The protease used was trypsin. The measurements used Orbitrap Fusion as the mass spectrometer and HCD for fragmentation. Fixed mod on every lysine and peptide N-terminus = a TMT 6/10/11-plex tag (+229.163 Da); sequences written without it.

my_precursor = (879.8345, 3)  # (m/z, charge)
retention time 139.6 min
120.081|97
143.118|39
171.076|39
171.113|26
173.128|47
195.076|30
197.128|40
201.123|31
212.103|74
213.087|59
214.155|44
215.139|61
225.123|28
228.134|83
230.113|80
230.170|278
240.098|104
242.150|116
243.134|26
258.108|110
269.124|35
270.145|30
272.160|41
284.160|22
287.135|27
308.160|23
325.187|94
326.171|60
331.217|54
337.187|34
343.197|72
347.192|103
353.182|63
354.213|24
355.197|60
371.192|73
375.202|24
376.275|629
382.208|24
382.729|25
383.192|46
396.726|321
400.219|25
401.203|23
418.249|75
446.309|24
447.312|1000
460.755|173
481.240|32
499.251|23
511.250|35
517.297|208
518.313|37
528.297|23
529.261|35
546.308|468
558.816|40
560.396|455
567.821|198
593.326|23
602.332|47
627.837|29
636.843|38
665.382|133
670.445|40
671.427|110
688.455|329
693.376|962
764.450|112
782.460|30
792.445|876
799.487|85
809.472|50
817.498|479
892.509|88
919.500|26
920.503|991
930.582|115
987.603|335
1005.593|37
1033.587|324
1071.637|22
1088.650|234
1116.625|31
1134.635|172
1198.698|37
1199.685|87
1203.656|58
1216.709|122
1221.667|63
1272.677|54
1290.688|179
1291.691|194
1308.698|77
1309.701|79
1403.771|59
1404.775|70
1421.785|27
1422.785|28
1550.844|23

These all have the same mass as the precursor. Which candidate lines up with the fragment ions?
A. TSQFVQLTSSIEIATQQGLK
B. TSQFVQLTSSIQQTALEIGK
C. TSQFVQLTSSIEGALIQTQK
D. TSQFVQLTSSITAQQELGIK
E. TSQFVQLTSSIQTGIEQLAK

Which one? E, TSQFVQLTSSIQTGIEQLAK. Matching the b and y ions to the spectrum gives 14 for A, 14 for B, 14 for C, 13 for D and 20 for E.

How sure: 0.99
Explained peaks:
  120.081 imm F
  143.118 GI-CO internal
  171.113 GI internal
  173.128 SI-CO internal
  197.128 LT-H2O internal
  201.123 SI internal
  212.103 QT-H2O internal
  214.155 QL-CO internal
  215.139 LT internal
  225.123 IE-H2O internal
  228.134 VQ internal
  230.113 QT internal
  230.170 intact tag
  240.098 EQ-H2O internal
  242.150 QL internal
  243.134 IE internal
  258.108 EQ internal
  269.124 QTG-H2O internal
  272.160 TGI internal
  287.135 QTG internal
  325.187 QLT-H2O internal
  331.217 b1
  343.197 QLT internal
  353.182 IEQ-H2O internal
  371.192 IEQ internal
  375.202 QFV internal
  376.275 y1
  400.219 IQTG internal
  401.203 TGIE internal
  418.249 b2
  447.312 y2
  518.313 a3
  528.297 b3-H2O
  546.308 b3
  560.396 y3
  665.382 a4
  670.445 y4-H2O
  671.427 y4-NH3
  688.455 y4
  693.376 b4
  764.450 a5
  792.445 b5
  799.487 y5-H2O
  817.498 y5
  892.509 a6
  920.503 b6
  930.582 y6
  987.603 y7
  1005.593 a7
  1033.587 b7
  1088.650 y8
  1116.625 b8-H2O
  1134.635 b8
  1198.698 y9-H2O
  1199.685 y9-NH3
  1203.656 b9-H2O
  1216.709 y9
  1221.667 b9
  1290.688 b10-H2O
  1291.691 b10-H2O M+1
  1308.698 b10
  1309.701 b10 M+1
  1403.771 b11-H2O
  1404.775 b11-H2O M+1
  1421.785 b11
  1422.785 b11 M+1